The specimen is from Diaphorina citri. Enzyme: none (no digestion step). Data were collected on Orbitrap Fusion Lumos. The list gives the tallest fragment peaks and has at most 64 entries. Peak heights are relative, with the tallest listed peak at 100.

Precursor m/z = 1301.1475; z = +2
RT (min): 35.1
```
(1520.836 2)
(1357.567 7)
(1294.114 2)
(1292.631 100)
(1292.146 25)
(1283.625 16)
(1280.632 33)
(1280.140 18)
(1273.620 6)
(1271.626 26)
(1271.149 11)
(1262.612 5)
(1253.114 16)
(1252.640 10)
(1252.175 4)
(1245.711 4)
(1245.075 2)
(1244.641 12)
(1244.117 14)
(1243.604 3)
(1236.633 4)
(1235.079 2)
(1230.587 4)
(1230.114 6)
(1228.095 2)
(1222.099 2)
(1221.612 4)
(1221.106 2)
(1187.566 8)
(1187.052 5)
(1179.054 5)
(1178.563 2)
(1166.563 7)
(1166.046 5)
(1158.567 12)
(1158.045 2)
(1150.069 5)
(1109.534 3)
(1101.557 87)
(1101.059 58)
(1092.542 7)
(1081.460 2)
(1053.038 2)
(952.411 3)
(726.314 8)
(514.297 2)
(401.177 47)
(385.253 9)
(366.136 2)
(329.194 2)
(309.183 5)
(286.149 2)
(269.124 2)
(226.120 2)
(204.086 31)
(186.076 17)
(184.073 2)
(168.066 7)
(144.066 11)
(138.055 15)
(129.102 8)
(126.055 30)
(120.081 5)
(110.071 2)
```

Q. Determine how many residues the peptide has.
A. It contains 21 residues.

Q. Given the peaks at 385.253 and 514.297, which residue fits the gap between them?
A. Gap of 129.044 observed, consistent with residue mass 129.043 for glutamate (E).

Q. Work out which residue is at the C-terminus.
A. P (proline).

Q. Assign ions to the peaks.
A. [(385.25, "y3 +RIP"), (514.30, "y4 +E"), (1520.84, "y12"), (1101.06, "y18++"), (1158.57, "y19++ +D"), (1236.63, "y20++ +R"), (286.15, "b2 +ER"), (401.18, "b3 +D"), (726.31, "b6 +PNN"), (952.41, "b8 +PE"), (1081.46, "b9 +E"), (1357.57, "b11 +FE"), (1187.05, "b19++"), (1243.60, "b20++ +I"), (1092.54, "y18-NH3++"), (1150.07, "y19-NH3++"), (1228.10, "y20-NH3++"), (269.12, "b2-NH3"), (1178.56, "b19-NH3++"), (1235.08, "b20-NH3++"), (1292.15, "p-H2O++"), (1292.63, "p-NH3++"), (110.07, "Imm-H"), (120.08, "Imm-F"), (1101.56, "y18++ iso1")]

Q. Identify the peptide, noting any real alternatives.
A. ERDPNNPEEFEHLPRINERIP
P(correct): 0.99

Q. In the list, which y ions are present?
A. y3, y4, y12, y18, y19 and y20.